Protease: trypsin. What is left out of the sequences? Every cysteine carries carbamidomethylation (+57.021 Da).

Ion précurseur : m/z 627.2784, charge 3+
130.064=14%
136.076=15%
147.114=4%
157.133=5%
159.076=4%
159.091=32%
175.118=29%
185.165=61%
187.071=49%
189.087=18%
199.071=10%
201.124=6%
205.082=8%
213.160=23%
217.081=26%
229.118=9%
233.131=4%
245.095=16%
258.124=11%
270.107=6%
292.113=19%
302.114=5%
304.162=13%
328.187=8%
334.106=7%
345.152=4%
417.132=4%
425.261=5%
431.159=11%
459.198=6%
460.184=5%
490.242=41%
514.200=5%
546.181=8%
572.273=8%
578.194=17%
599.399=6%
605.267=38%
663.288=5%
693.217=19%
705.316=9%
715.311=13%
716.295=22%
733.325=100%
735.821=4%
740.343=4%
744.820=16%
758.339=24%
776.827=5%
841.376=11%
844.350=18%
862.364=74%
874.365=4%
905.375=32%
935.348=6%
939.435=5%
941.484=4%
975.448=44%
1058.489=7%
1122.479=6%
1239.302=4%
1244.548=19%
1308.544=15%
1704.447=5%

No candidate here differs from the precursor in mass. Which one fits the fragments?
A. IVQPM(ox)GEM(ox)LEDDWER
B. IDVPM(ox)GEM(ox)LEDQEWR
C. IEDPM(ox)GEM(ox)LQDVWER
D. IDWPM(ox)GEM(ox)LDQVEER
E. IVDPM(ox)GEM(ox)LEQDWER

Choice E (IVDPM(ox)GEM(ox)LEQDWER). Ion types: b and y; matched: 5 for A, 13 for B, 4 for C, 5 for D and 15 for E.

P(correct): 0.99
Explained peaks: y1 (175.118); y2 (304.162); y3 (490.242); y4 (605.267); y5 (733.325); y6 (862.364); y7 (975.448); y8 (1122.479); y10 (1308.544); y12^2 (776.827); b2 (213.160); b3 (328.187); b5 (572.273); b7 (758.339); b8 (905.375); y5-H2O (715.311); y5-NH3 (716.295); y6-H2O (844.350); y8-CH4SO (1058.489); y10-CH4SO (1244.548); y12-CH4SO^2 (744.820); b8-CH4SO (841.376); a2 (185.165); internal-GE-CO (159.076); internal-GE (187.071); internal-PM(ox) (245.095); internal-DW (302.114); internal-M(ox)GE (334.106); internal-DWE (431.159); internal-PM(ox)GEM(ox) (578.194); imm. W (159.091)